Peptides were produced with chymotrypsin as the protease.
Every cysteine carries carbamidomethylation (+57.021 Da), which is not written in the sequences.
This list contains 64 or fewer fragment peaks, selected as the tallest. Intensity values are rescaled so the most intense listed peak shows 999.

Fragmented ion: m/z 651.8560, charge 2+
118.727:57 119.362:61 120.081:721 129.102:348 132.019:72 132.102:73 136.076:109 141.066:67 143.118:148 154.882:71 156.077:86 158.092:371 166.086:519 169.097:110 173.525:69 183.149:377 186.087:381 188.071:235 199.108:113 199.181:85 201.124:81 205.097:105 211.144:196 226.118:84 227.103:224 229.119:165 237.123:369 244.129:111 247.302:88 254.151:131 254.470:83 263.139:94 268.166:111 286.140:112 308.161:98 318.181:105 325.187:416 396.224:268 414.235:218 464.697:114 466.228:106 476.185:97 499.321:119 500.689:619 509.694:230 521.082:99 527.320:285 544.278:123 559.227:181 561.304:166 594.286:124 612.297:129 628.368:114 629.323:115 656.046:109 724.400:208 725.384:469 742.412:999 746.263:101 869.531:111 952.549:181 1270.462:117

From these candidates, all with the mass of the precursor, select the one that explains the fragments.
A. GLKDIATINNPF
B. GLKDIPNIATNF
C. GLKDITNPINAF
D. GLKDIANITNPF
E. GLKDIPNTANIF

C: GLKDITNPINAF.

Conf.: 99%
Peak assignments:
120.081 → imm F
143.118 → a2
166.086 → y1
237.123 → y2
325.187 → int NPI
396.224 → b4-H2O
414.235 → b4
499.321 → a5
527.320 → b5
544.278 → y5-NH3
561.304 → y5
628.368 → b6
724.400 → b7-H2O
725.384 → b7-NH3
742.412 → b7
952.549 → b9